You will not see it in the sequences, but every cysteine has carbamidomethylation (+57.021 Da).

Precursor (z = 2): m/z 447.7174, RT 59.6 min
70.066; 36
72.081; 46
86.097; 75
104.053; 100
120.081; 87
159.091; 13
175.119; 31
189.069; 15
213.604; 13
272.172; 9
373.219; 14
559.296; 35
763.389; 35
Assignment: MGFWTPR - very strong
Modified residues: none
Formula: C42H59N11O9S
Theoretical neutral mass: 893.4218 Da
Precursor mass error: -1.7 ppm
Bond coverage: 6 of 6
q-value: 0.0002
Neutral mass: 893.420 Da
Ions assigned: [(175.119, "y_1"), (272.172, "y_2"), (373.219, "y_3"), (559.296, "y_4"), (763.389, "y_6"), (189.069, "b_2"), (70.066, "P immonium"), (104.053, "M immonium"), (120.081, "F immonium"), (159.091, "W immonium")]

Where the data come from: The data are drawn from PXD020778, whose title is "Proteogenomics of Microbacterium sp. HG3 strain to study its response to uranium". The material is from Microbacterium sp. Recorded for this sample: strain: HG3. Protein digestion was performed with trypsin. Instrument used: Q Exactive HF.